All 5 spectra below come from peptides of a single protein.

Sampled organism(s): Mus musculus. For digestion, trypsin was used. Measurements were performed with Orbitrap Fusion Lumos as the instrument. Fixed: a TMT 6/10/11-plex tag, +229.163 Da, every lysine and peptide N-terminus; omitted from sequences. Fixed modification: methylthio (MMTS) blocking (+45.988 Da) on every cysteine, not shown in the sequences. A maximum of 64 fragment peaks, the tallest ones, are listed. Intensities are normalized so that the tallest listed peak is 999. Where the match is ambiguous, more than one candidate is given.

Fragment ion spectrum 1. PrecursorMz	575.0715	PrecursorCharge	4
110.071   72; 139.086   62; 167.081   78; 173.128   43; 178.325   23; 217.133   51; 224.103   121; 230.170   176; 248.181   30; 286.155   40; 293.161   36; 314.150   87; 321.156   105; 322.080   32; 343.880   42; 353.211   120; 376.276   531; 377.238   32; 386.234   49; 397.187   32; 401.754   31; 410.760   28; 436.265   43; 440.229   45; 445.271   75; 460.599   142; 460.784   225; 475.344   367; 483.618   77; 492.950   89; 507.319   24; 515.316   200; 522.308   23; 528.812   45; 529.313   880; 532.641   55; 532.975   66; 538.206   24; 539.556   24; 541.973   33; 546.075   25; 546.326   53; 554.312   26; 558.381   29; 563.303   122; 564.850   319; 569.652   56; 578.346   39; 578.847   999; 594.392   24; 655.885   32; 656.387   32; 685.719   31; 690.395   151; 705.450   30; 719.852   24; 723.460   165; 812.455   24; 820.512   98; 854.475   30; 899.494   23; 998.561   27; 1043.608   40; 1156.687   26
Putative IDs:
- FADKHVPGS[Phospho]PFTVK 99%
Peak labels: 110.071 (immonium H) | 230.170 (tag ion) | 322.080 (int(PGS[Phospho])) | 353.211 (b5 3+) | 376.276 (y1) | 377.238 (b1) | 386.234 (b6 3+) | 401.754 (y5-H2O 2+) | 410.760 (y5 2+) | 445.271 (y6-H3PO4 2+) | 460.784 (b4 2+) | 475.344 (y2) | 522.308 (y8-H3PO4 2+) | 529.313 (b5 2+) | 558.381 (y3-H2O) | 563.303 (b3) | 578.847 (b6 2+) | 594.392 (int(KHV)) | 655.885 (b8 2+) | 656.387 (b8 2+ isotope) | 690.395 (b9-H3PO4 2+) | 705.450 (y4-H2O) | 723.460 (y4) | 812.455 (b11-H3PO4 2+) | 820.512 (y5) | 1043.608 (y8-H3PO4) | 1156.687 (b6)

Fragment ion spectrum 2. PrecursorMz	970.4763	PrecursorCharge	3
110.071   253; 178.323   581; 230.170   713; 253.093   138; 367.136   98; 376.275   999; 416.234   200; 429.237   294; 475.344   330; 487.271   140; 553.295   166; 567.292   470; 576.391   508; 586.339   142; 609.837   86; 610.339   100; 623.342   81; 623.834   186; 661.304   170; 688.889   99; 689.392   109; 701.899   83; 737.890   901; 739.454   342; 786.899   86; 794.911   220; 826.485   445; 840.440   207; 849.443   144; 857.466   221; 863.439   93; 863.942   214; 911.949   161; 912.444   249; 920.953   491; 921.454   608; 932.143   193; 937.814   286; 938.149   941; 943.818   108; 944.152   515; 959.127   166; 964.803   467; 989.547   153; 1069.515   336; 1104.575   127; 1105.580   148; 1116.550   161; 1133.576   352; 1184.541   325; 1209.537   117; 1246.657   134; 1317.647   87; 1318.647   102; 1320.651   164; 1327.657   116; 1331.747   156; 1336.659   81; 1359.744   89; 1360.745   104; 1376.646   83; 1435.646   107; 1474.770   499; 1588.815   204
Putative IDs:
- GEAVRDFEIIDNHDY[Phospho]SYTVK 98%
Peak labels: 110.071 (immonium H) | 230.170 (tag ion) | 253.093 (int(HD)) | 367.136 (int(DNH)) | 376.275 (y1) | 416.234 (b2) | 429.237 (b6 2+) | 475.344 (y2) | 487.271 (b3) | 567.292 (b8 2+) | 576.391 (y3) | 586.339 (b4) | 623.834 (b9 2+) | 661.304 (y8 2+) | 737.890 (b11 2+) | 739.454 (y4) | 794.911 (b12 2+) | 826.485 (y5) | 840.440 (b6-NH3) | 857.466 (b6) | 863.439 (b13 2+) | 911.949 (b14-H2O 2+) | 912.444 (b14-NH3 2+) | 920.953 (b14 2+) | 921.454 (b14 2+ isotope) | 937.814 (precursor-H3PO4 3+) | 964.803 (precursor-NH3 3+) | 1069.515 (y6) | 1105.580 (a8) | 1116.550 (b8-NH3) | 1133.576 (b8) | 1184.541 (y7) | 1209.537 (b18-NH3 2+) | 1246.657 (b9) | 1331.747 (a10) | 1359.744 (b10) | 1360.745 (b10 isotope) | 1435.646 (y9) | 1474.770 (b11) | 1588.815 (b12)

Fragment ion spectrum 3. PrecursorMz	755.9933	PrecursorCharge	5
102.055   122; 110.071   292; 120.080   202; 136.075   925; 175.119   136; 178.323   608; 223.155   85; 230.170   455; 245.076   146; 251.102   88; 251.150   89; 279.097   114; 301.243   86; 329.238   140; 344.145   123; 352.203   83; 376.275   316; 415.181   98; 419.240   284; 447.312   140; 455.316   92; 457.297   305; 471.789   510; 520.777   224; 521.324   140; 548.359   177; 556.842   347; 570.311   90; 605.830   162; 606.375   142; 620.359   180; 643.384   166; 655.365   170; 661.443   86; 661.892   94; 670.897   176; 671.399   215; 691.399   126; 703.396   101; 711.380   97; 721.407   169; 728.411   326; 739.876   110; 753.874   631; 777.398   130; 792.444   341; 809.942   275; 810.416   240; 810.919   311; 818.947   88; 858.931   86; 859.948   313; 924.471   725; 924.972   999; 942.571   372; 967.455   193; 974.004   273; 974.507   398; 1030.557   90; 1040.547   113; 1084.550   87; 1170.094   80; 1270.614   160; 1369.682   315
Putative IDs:
- VQYTAYEEGVHLVEVLYDEVAVPKS[Phospho]PFR 99%
Peak labels: 102.055 (immonium E) | 110.071 (immonium H) | 120.080 (immonium F) | 136.075 (immonium Y) | 175.119 (y1) | 223.155 (int(HL-CO)) | 230.170 (tag ion) | 245.076 (int(DE)) | 251.102 (int(YD-CO)) | 251.150 (int(HL)) | 279.097 (int(YD)) | 301.243 (a1) | 329.238 (b1) | 344.145 (int(DEV)) | 415.181 (int(EEGV)) | 419.240 (y3) | 455.316 (int(PK)) | 457.297 (b2) | 471.789 (y6-H3PO4 2+) | 520.777 (y6 2+) | 521.324 (y7-H3PO4 2+) | 556.842 (y8-H3PO4 2+) | 570.311 (y7 2+) | 605.830 (y8 2+) | 606.375 (y9-H3PO4 2+) | 620.359 (b3) | 655.365 (y9 2+) | 670.897 (y10-H3PO4 2+) | 671.399 (y10-H3PO4 2+ isotope) | 703.396 (b4-H2O) | 721.407 (b4) | 728.411 (y11-H3PO4 2+) | 753.874 (b11 2+) | 777.398 (y11 2+) | 792.444 (b5) | 809.942 (y12-H3PO4 2+) | 810.416 (b12 2+) | 810.919 (b12 2+ isotope) | 858.931 (y12 2+) | 859.948 (b13 2+) | 924.471 (b14 2+) | 924.972 (b14 2+ isotope) | 942.571 (y6-H3PO4) | 974.004 (b15 2+) | 974.507 (b15 2+ isotope) | 1040.547 (y6) | 1084.550 (b7) | 1270.614 (b9) | 1369.682 (b10)

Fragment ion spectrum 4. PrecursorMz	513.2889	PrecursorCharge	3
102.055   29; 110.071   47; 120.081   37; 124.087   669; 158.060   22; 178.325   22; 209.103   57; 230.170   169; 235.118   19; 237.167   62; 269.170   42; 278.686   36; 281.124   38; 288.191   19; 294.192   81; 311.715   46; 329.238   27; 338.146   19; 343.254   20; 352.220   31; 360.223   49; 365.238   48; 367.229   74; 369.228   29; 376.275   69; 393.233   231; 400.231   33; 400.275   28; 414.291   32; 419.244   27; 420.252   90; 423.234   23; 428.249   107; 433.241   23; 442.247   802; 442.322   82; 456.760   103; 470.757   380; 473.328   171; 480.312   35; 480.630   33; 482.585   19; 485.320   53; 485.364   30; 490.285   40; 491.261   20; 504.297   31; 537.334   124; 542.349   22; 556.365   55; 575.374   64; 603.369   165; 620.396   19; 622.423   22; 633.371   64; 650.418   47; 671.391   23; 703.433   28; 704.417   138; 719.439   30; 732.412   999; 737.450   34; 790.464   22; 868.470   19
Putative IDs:
- HIGISFT[Phospho]PK 99%
Peak labels: 110.071 (immonium H) | 120.081 (immonium F) | 230.170 (tag ion) | 237.167 (y2 2+) | 269.170 (b3 2+) | 278.686 (y3-H3PO4 2+) | 352.220 (y4-H3PO4 2+) | 360.223 (b5-H2O 2+) | 367.229 (b1) | 369.228 (b5 2+) | 376.275 (y1) | 473.328 (y2) | 480.312 (b2) | 480.630 (precursor-H3PO4 3+) | 537.334 (b3) | 556.365 (y3-H3PO4) | 622.423 (a4) | 650.418 (b4) | 703.433 (y4-H3PO4) | 719.439 (b5-H2O) | 737.450 (b5) | 790.464 (y5-H3PO4)

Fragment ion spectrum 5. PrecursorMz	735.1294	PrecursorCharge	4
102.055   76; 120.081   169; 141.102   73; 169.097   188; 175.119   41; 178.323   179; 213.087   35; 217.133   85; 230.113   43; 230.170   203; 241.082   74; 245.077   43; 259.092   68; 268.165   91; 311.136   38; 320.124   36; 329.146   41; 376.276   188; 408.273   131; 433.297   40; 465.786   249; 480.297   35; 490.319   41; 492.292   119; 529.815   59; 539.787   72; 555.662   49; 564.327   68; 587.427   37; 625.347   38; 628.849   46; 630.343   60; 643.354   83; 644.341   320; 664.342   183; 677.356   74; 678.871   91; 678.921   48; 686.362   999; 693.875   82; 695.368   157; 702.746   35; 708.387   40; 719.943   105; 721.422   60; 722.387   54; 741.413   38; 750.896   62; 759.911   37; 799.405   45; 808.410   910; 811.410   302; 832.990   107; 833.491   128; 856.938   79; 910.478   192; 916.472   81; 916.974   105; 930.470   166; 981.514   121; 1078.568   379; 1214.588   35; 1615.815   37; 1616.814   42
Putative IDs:
- EVRVEESTQVGGDPFPAVFGDFLGR 99%
Peak labels: 102.055 (immonium E) | 120.081 (immonium F) | 141.102 (int(PA-CO)) | 169.097 (int(PA)) | 175.119 (y1) | 213.087 (int(DP)) | 230.113 (int(TQ)) | 230.170 (tag ion) | 241.082 (int(EE-H2O)) | 259.092 (int(EE)) | 268.165 (int(PAV)) | 320.124 (int(FGD)) | 329.146 (int(VGGD)) | 492.292 (y4) | 539.787 (y10 2+) | 644.341 (b9 2+) | 664.342 (y6) | 693.875 (b10 2+) | 722.387 (b11 2+) | 750.896 (b12 2+) | 799.405 (b13-H2O 2+) | 808.410 (b13 2+) | 811.410 (y7) | 856.938 (b14 2+) | 910.478 (y8) | 930.470 (b15 2+) | 981.514 (y9) | 1078.568 (y10) | 1615.815 (b13) | 1616.814 (b13 isotope)

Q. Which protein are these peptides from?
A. Filamin-C (Flnc, Q8VHX6).